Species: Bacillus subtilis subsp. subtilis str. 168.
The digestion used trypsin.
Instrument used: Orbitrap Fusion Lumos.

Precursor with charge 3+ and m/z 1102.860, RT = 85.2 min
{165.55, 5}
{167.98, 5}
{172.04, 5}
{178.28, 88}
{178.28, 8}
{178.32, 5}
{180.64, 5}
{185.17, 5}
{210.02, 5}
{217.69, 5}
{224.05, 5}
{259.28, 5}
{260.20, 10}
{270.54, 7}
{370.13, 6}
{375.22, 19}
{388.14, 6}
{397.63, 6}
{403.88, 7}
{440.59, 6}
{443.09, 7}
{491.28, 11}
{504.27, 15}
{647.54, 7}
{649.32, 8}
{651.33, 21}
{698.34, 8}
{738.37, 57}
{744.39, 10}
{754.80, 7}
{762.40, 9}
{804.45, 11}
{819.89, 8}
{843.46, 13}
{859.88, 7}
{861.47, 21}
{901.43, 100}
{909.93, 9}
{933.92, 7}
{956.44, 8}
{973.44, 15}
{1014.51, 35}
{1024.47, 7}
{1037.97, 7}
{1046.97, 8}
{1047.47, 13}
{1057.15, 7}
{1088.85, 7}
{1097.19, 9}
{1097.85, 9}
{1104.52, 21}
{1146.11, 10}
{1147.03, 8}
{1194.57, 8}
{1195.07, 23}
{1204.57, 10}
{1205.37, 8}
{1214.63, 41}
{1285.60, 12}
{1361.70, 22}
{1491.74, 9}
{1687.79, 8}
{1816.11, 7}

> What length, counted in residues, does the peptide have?
Residue count: 26.

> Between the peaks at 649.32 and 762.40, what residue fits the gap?
Observed 113.08, residue mass 113.08, matched to leucine or isoleucine (L/I).

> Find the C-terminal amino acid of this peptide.
The residue is lysine (K).

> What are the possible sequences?
EKLDYLVENQYYEEEFLSLYSFEDIK
Confidence: near certain, 99%
Close rivals: nothing close

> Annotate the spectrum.
260.20 [y2], 375.22 [y3], 504.27 [y4], 651.33 [y5], 738.37 [y6], 901.43 [y7], 1014.51 [y8], 1214.63 [y10], 1361.70 [y11], 956.44 [y15^2], 1037.97 [y16^2], 649.32 [b5], 762.40 [b6], 861.47 [b7], 698.34 [b11^2], 1687.79 [b13], 973.44 [b15^2], 1046.97 [b16^2], 1147.03 [b18^2], 744.39 [b6-H2O], 843.46 [b7-H2O], 1194.57 [b19-H2O^2], 1195.07 [b19-NH3^2], 1097.19 [precursor-NH3^3], 370.13 [int EEE-H2O], 388.14 [int EEE], 1047.47 [b16^2 13C]

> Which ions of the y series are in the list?
y2, y3, y4, y5, y6, y7, y8, y10, y11, y15 and y16.

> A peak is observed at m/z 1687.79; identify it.
The annotation at m/z 1687.79 is b13, which stands for the first 13 residues (EKLDYLVENQYYE), charge 1+.

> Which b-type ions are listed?
b5, b6, b7, b11, b13, b15, b16 and b18.